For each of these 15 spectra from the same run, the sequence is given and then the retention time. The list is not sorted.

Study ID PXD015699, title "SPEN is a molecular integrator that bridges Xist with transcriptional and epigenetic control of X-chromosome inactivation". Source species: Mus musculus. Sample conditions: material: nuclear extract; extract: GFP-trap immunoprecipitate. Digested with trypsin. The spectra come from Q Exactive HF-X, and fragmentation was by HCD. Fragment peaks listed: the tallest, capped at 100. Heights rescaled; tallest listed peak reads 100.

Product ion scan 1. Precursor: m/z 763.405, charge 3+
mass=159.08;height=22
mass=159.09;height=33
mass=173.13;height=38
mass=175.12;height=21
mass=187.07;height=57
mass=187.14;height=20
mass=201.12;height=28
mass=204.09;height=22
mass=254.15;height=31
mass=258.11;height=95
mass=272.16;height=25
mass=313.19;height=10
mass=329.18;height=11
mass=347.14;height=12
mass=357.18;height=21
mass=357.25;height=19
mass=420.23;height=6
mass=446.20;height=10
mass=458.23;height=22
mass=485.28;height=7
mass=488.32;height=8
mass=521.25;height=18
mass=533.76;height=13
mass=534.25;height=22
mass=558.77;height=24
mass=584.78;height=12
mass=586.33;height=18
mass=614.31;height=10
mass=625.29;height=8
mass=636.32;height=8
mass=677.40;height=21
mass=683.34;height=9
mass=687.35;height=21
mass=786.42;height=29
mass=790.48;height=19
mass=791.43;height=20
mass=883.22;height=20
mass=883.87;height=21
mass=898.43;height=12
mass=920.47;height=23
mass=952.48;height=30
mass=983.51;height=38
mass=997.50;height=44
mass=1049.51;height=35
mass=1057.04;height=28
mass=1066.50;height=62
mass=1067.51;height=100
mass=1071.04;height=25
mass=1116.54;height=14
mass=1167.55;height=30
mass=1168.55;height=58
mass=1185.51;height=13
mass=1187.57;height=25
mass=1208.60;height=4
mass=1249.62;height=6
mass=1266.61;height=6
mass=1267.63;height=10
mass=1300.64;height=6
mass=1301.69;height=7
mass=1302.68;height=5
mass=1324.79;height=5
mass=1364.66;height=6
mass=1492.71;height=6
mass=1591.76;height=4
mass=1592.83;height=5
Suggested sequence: LTGLPSKVQDTVEESSESILR (0.99)
Fragment ions: {"1049.51": "y9", "254.15": "b3-H2O", "952.48": "y17(2+)", "272.16": "b3", "920.47": "y8", "175.12": "y1", "791.43": "y7", "187.14": "a2", "488.32": "y4", "1249.62": "y11", "1492.71": "y13", "1364.66": "y12", "1591.76": "y14"}
RT: 68.9 min

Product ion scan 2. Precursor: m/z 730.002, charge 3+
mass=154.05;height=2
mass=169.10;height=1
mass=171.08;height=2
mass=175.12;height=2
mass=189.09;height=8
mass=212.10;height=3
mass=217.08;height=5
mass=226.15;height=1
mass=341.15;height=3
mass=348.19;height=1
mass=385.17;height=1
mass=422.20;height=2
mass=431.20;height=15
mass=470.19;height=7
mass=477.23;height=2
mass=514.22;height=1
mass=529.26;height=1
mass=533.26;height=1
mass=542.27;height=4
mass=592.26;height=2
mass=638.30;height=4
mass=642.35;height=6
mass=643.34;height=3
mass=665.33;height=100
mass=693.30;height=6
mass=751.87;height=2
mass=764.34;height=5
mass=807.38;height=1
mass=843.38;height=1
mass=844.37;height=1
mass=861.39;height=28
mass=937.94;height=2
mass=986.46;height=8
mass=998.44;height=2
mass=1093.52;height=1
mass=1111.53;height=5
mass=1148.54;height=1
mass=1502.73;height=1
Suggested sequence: SEPNEEPKESSLPATDESNK (0.99)
Fragment ions: {"861.39": "y8", "431.20": "y8(2+)", "986.46": "y18(2+)", "189.09": "a2", "470.19": "internal EPNE", "642.35": "internal PKESSL", "693.30": "y6", "217.08": "b2", "764.34": "y7", "341.15": "internal EPN", "477.23": "y4", "592.26": "y5", "422.20": "y8-H2O(2+)", "937.94": "y17(2+)", "751.87": "y14(2+)", "348.19": "y3", "1502.73": "y14", "844.37": "y8-NH3", "843.38": "y8-H2O", "385.17": "internal PATD", "1148.54": "y11", "807.38": "y15-H2O(2+)", "529.26": "internal PKESS", "514.22": "internal PATDE"}
RT: 29.6 min

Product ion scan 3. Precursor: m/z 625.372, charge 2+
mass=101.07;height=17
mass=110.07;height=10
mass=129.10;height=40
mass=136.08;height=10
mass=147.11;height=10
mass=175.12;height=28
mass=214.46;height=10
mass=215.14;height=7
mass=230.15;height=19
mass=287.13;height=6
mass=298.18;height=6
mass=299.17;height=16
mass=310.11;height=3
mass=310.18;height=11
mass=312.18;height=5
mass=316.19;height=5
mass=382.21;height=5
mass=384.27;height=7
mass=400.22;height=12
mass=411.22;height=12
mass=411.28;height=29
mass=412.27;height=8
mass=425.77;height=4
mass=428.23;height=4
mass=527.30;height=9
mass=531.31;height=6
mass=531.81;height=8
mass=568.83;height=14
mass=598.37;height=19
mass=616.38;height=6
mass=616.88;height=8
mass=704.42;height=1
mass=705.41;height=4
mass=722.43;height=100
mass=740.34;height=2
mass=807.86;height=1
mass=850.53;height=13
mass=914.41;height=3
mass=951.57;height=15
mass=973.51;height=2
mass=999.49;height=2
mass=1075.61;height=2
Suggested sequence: IGQTKPTIVHR (0.99)
Fragment ions: {"722.43": "y6", "175.12": "y1", "230.15": "internal TK", "101.07": "Q immonium", "299.17": "b3", "951.57": "y8", "568.83": "y10(2+)", "850.53": "y7", "400.22": "b4", "110.07": "H immonium", "531.81": "y9-NH3(2+)", "215.14": "internal TI", "287.13": "internal GQT", "531.31": "y9-H2O(2+)", "312.18": "y2", "382.21": "b4-H2O", "425.77": "y7(2+)", "705.41": "y6-NH3", "704.42": "y6-H2O"}
RT: 22.2 min

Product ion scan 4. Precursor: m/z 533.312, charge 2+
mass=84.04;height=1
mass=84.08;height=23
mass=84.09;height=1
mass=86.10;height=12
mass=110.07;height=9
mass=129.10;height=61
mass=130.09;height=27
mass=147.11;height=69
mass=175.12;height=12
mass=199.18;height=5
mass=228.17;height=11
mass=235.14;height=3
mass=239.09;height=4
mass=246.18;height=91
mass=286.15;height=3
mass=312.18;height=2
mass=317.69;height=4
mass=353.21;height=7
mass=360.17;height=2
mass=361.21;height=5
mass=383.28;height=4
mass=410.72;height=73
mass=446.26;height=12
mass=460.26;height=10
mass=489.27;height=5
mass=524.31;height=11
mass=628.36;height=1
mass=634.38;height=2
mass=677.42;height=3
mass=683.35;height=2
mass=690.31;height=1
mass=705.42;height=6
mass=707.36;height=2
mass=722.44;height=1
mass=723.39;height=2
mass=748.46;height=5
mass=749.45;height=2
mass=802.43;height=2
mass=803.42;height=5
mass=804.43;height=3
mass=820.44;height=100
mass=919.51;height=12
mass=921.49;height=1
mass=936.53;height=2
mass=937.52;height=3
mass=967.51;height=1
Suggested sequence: ILRGHGADVK (0.99)
Fragment ions: {"820.44": "b8", "246.18": "y2", "410.72": "b8(2+)", "147.11": "y1", "129.10": "y1-H2O", "130.09": "y1-NH3", "84.08": "K-NH3 immonium", "86.10": "L/I immonium", "919.51": "b9", "228.17": "y2-H2O", "524.31": "p-H2O(2+)", "460.26": "b9(2+)", "110.07": "H immonium", "353.21": "b7(2+)", "705.42": "b7", "199.18": "a2", "361.21": "y3", "489.27": "y5", "803.42": "b8-NH3", "383.28": "b3", "317.69": "b6(2+)", "677.42": "a7", "683.35": "y7", "802.43": "b8-H2O", "634.38": "b6"}
RT: 18.4 min

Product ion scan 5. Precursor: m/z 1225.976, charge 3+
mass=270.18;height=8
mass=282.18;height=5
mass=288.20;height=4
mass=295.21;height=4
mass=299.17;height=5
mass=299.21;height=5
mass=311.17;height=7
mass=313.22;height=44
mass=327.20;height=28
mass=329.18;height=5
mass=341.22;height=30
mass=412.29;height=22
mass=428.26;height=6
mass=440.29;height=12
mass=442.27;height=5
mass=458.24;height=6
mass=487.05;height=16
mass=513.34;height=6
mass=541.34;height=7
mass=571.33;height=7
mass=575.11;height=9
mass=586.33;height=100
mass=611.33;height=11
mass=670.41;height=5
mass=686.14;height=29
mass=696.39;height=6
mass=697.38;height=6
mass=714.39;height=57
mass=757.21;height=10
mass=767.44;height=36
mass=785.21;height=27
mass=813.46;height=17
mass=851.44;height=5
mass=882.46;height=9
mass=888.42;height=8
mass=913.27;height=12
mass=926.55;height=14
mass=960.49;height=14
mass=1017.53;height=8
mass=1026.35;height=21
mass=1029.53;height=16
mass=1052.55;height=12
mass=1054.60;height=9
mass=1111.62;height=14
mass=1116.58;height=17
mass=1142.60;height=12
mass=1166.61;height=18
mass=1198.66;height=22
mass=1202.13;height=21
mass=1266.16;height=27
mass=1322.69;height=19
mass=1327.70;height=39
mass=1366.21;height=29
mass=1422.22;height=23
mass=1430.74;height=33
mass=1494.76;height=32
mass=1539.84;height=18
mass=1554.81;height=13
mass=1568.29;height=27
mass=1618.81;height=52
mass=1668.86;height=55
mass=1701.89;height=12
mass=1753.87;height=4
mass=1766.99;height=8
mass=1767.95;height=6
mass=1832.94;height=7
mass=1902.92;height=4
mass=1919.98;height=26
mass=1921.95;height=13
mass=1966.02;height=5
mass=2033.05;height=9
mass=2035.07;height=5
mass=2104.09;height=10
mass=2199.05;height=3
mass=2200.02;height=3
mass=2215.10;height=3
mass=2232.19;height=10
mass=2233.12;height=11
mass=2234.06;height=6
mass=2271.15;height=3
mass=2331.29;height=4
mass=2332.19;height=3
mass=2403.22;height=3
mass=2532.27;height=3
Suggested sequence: GIGIVTFEQSIEAVQAISMFNGQLLFDRPMHVK (0.99)
Fragment ions: {"1618.81": "y28(2+)", "313.22": "a4", "1327.70": "b13-H2O", "767.44": "y6", "1494.76": "y26(2+)", "341.22": "b4", "1366.21": "y24(2+)", "1266.16": "y22(2+)", "1568.29": "y27(2+)", "1919.98": "y16", "412.29": "a5", "1322.69": "y23(2+)", "1116.58": "y19(2+)", "1029.53": "y8", "960.49": "y16(2+)", "1554.81": "y13", "1142.60": "y9", "440.29": "b5", "1701.89": "y14", "1052.55": "y18(2+)", "611.33": "y5", "2104.09": "y18", "2033.05": "y17", "882.46": "y7", "270.18": "internal GIV", "1832.94": "y15", "311.17": "internal QSI-H2O", "541.34": "b6", "513.34": "a6", "329.18": "internal QSI", "299.17": "internal AVQ", "851.44": "y14(2+)", "1902.92": "y16-NH3", "2403.22": "b23-H2O", "2215.10": "y19-NH3"}
RT: 105.7 min

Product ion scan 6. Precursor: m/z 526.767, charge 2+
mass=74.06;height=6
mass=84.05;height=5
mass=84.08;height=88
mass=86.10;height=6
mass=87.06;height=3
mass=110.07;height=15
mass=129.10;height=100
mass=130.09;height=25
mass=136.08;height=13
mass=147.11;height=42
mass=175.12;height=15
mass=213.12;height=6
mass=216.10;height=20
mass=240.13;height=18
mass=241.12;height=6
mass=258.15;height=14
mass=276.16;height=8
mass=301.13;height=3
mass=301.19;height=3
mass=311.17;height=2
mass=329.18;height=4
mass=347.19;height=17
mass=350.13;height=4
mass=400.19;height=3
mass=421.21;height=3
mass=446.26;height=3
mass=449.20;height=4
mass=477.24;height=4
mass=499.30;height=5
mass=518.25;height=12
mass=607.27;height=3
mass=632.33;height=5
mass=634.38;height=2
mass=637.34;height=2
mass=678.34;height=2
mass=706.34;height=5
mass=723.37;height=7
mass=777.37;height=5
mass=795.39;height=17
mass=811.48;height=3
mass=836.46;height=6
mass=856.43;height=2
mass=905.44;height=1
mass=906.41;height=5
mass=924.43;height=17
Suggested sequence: KEYDAVAEK (0.99)
Fragment ions: {"129.10": "y1-H2O", "84.08": "K-NH3 immonium", "147.11": "y1", "130.09": "y1-NH3", "240.13": "b2-H2O", "347.19": "y3", "795.39": "y7", "924.43": "y8", "258.15": "b2", "136.08": "Y immonium", "518.25": "p-NH3(2+)", "276.16": "y2", "241.12": "b2-NH3", "84.05": "E-H2O immonium", "777.37": "b7", "632.33": "y6", "906.41": "b8", "706.34": "b6", "350.13": "internal YDA", "329.18": "y3-H2O", "449.20": "internal YDAV", "446.26": "y4", "421.21": "b3", "607.27": "b5", "678.34": "a6"}
RT: 20.1 min

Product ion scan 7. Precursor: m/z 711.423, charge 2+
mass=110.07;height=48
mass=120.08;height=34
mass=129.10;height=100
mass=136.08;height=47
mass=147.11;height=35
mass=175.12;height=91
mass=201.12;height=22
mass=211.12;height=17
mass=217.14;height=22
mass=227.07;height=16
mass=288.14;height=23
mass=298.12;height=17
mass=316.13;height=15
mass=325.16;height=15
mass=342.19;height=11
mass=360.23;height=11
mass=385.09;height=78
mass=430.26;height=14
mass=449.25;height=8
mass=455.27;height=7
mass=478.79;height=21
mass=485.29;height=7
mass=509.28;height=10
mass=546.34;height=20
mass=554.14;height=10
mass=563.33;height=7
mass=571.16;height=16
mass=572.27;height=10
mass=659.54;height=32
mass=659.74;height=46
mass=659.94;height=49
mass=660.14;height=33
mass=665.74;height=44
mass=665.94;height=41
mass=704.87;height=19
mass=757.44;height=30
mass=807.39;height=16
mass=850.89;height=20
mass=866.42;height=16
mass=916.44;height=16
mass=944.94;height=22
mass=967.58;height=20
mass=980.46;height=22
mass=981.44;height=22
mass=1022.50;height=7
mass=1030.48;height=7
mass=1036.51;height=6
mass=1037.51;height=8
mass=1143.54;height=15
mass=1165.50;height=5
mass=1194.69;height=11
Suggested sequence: ARNLPLPPPPPPR (0.99)
Fragment ions: {"175.12": "y1", "757.44": "y7", "478.79": "b9(2+)", "967.58": "y9", "211.12": "b2-NH3", "325.16": "b3-NH3", "430.26": "b8(2+)", "1194.69": "y11", "342.19": "b3", "449.25": "y4-NH3", "455.27": "b4", "563.33": "y5"}
RT: 41.2 min

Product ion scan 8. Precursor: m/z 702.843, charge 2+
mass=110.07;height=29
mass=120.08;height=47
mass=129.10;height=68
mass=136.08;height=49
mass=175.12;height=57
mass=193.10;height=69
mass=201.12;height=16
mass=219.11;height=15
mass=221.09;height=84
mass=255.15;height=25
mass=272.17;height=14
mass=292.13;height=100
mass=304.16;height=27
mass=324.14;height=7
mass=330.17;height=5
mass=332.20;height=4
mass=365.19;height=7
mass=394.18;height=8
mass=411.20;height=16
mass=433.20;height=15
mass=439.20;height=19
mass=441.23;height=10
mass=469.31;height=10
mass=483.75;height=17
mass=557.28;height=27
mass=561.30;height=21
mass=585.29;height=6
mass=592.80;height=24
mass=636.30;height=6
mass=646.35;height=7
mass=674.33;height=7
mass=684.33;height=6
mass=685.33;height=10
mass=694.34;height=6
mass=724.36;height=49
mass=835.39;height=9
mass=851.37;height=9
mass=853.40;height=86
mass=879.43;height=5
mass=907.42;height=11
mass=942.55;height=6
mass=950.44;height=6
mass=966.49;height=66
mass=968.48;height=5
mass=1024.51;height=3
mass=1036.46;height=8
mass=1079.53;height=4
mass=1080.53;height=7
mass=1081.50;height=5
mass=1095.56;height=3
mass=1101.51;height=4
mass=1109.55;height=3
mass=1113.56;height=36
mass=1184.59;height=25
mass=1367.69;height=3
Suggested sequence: GYAFIEYKEER (0.99)
Fragment ions: {"292.13": "b3", "853.40": "y6", "221.09": "b2", "193.10": "a2", "966.49": "y7", "175.12": "y1", "136.08": "Y immonium", "724.36": "y5", "120.08": "F immonium", "1113.56": "y8", "304.16": "y2", "557.28": "y8(2+)", "1184.59": "y9", "592.80": "y9(2+)", "561.30": "y4", "439.20": "b4", "483.75": "y7(2+)", "411.20": "a4", "433.20": "y3", "219.11": "internal AF", "835.39": "y6-H2O", "674.33": "y10(2+)", "332.20": "internal AFI", "1101.51": "b9"}
RT: 42.6 min

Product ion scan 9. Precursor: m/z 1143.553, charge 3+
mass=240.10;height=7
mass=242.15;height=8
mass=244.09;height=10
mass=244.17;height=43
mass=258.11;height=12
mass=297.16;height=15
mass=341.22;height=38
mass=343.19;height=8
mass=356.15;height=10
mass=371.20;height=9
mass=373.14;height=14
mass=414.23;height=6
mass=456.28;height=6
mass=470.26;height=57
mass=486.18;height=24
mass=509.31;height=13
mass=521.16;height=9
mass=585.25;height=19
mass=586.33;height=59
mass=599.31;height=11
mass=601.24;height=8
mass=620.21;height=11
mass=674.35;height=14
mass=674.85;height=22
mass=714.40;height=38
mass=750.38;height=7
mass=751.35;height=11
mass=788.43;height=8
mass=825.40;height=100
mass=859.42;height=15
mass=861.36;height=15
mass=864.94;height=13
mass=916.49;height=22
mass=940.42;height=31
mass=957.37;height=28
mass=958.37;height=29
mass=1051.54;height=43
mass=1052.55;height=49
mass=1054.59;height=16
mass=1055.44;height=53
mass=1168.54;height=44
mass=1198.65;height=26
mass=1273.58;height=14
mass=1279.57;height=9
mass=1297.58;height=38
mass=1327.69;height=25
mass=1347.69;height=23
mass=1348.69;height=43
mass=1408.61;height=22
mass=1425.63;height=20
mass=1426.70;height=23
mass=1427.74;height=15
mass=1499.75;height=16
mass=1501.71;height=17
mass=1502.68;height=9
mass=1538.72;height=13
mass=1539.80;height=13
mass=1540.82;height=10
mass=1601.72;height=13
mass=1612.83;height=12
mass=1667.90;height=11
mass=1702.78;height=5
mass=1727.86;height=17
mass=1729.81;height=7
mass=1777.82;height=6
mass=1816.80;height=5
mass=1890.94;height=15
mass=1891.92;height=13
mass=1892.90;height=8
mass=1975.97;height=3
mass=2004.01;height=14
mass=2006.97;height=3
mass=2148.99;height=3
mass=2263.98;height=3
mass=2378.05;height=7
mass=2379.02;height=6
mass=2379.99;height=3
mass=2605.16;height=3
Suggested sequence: LITGAADSELRAWDIDYLQEIDDPEEPEPK (0.99)
Fragment ions: {"825.40": "y7", "470.26": "y4", "1055.44": "y9", "1168.54": "y10", "244.17": "y2", "1297.58": "y11", "940.42": "y8", "1198.65": "b12", "1408.61": "y12-NH3", "1425.63": "y12", "1727.86": "b16", "1499.75": "b14", "1890.94": "b17", "2004.01": "b18", "509.31": "b6-H2O", "1538.72": "y13", "1601.72": "y28(2+)", "258.11": "internal QE", "1612.83": "b15", "599.31": "y5", "1279.57": "y11-H2O", "343.19": "internal ITGA", "242.15": "internal LQ", "750.38": "b14(2+)", "240.10": "internal QE-H2O", "456.28": "b5", "1816.80": "y15"}
RT: 89.7 min

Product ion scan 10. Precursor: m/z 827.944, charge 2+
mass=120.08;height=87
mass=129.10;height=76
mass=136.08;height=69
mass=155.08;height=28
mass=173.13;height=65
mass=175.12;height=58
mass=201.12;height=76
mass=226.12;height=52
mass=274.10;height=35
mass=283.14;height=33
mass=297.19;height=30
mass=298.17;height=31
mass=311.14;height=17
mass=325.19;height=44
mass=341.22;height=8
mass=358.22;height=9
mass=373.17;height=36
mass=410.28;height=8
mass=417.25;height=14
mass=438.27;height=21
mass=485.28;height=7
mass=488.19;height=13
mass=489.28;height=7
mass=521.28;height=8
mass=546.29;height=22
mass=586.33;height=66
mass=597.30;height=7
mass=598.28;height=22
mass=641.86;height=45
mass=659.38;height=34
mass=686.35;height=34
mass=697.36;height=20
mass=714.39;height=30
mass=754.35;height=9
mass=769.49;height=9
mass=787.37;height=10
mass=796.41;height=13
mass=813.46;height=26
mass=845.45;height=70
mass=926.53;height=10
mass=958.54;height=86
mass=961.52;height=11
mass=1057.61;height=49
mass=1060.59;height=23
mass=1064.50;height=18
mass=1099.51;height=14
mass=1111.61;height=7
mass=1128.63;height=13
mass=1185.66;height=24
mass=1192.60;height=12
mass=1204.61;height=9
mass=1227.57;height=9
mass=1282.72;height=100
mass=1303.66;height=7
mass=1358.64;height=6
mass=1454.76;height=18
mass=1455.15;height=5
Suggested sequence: VTGDPGAVLWLEEIR (0.99)
Fragment ions: {"1282.72": "y11", "958.54": "y7", "201.12": "b2", "845.45": "y6", "173.13": "a2", "175.12": "y1", "226.12": "internal PGA", "1057.61": "y8", "641.86": "y11(2+)", "325.19": "internal PGAV", "373.17": "b4", "274.10": "internal TGD", "659.38": "y5", "155.08": "internal PG", "1185.66": "y10", "546.29": "y4", "598.28": "b7", "438.27": "internal PGAVL", "697.36": "b8", "1454.76": "y13", "417.25": "y3", "1128.63": "y9", "341.22": "internal GAVL", "1111.61": "y9-NH3"}
RT: 86.3 min

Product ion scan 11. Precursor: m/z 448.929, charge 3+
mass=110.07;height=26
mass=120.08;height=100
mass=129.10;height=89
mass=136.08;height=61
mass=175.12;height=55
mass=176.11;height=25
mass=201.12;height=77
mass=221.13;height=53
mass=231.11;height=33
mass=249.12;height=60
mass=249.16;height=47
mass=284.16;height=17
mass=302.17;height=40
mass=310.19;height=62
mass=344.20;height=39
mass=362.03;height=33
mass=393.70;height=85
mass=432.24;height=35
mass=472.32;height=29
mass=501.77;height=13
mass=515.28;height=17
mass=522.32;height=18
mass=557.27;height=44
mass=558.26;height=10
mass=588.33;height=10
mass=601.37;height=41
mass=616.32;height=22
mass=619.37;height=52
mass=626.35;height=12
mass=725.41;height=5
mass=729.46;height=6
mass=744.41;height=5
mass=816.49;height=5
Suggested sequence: RQFPSKEALIR (0.99)
Fragment ions: {"120.08": "F immonium", "175.12": "y1", "601.37": "y5", "432.24": "b3", "472.32": "y4", "616.32": "b5", "626.35": "internal PSKEAL", "588.33": "a5", "729.46": "y6", "744.41": "b6", "816.49": "y7"}
RT: 28.8 min

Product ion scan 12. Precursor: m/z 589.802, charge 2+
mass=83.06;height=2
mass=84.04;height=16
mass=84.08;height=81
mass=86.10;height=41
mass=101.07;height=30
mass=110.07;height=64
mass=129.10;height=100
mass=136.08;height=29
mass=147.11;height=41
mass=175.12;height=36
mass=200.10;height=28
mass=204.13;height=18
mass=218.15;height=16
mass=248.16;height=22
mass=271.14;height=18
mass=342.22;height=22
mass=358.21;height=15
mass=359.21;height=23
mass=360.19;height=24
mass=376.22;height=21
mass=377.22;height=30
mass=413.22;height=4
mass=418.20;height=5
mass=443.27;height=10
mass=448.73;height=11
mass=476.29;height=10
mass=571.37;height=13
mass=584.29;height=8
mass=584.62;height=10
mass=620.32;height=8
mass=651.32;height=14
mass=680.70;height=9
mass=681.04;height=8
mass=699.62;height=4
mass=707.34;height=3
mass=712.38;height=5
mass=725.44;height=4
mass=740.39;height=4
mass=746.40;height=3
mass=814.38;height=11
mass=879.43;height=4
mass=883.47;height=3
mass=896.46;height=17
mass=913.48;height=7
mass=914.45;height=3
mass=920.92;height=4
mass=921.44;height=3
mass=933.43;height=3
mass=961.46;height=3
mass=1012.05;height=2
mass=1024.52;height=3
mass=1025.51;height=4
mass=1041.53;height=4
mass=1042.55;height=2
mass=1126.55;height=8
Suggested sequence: HQNSALYFAK (0.99)
Fragment ions: {"129.10": "y1-H2O", "84.08": "K-NH3 immonium", "110.07": "H immonium", "147.11": "y1", "86.10": "L/I immonium", "101.07": "Q immonium", "136.08": "Y immonium", "896.46": "y8-NH3", "84.04": "Q-NH3 immonium", "218.15": "y2", "651.32": "b6", "448.73": "y8-NH3(2+)", "814.38": "b7", "913.48": "y8", "1041.53": "y9", "961.46": "b8"}
RT: 29.7 min

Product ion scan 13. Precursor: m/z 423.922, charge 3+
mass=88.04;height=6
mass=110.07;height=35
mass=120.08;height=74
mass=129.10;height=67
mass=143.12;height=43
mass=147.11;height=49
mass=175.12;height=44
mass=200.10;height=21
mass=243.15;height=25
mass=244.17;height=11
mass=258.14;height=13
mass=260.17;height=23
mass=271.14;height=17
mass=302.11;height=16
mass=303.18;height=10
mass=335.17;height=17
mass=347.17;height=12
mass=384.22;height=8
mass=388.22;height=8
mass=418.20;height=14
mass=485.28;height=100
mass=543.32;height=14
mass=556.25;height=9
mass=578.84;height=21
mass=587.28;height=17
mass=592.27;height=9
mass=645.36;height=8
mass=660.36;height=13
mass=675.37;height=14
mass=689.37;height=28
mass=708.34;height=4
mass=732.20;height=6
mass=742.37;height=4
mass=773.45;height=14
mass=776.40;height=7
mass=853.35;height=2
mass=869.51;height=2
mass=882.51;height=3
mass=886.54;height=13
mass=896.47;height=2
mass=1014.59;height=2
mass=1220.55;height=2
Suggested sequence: IAAQLLKQEQK (0.99)
Fragment ions: {"129.10": "y1-H2O", "147.11": "y1", "578.84": "y10(2+)", "773.45": "y6", "543.32": "y9(2+)", "886.54": "y7", "258.14": "y2-NH3", "660.36": "y5", "384.22": "b4", "869.51": "y7-NH3", "1014.59": "y8"}
RT: 29.3 min

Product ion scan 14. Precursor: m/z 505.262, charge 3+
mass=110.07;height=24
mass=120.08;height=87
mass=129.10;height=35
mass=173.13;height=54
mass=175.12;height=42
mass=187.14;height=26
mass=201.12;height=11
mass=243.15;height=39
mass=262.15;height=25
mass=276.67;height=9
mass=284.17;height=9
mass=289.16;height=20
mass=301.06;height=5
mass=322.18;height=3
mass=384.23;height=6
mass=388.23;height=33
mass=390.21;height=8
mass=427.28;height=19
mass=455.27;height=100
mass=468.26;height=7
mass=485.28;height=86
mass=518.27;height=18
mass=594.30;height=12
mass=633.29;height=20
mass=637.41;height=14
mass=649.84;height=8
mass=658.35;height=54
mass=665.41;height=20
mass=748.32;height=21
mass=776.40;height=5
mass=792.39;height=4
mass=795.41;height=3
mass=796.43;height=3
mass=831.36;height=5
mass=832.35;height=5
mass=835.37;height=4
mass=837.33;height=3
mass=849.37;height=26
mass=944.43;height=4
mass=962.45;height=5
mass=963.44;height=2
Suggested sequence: RGLGAPLTDDQQSR (0.99)
Fragment ions: {"455.27": "b5", "175.12": "y1", "849.37": "y7", "262.15": "y2", "748.32": "y6", "633.29": "y5", "665.41": "b7", "427.28": "a5", "518.27": "y4", "637.41": "a7", "276.67": "b6(2+)", "390.21": "y3", "384.23": "b4", "832.35": "y7-NH3", "962.45": "y8", "831.36": "y7-H2O", "944.43": "y8-H2O"}
RT: 30.8 min

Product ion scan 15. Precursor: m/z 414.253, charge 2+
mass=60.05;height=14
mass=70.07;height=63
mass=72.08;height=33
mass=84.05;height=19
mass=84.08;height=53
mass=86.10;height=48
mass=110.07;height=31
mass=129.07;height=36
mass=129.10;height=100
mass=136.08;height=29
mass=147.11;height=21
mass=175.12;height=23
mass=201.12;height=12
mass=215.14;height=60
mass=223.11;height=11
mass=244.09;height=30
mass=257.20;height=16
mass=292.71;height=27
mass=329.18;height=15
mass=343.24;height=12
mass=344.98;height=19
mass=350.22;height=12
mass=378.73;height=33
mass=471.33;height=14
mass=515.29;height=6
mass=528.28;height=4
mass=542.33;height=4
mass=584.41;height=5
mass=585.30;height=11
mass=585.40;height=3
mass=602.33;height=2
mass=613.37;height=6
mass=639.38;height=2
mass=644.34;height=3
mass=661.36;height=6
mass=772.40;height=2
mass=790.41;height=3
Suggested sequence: AGDIKKPV (0.99)
Fragment ions: {"70.07": "P immonium", "215.14": "y2", "84.08": "K-NH3 immonium", "86.10": "L/I immonium", "129.07": "b2", "378.73": "y7(2+)", "72.08": "V immonium", "244.09": "b3", "292.71": "y5(2+)", "257.20": "internal KK", "471.33": "y4", "343.24": "y3", "350.22": "y6(2+)", "613.37": "b6", "584.41": "y5"}
RT: 20.4 min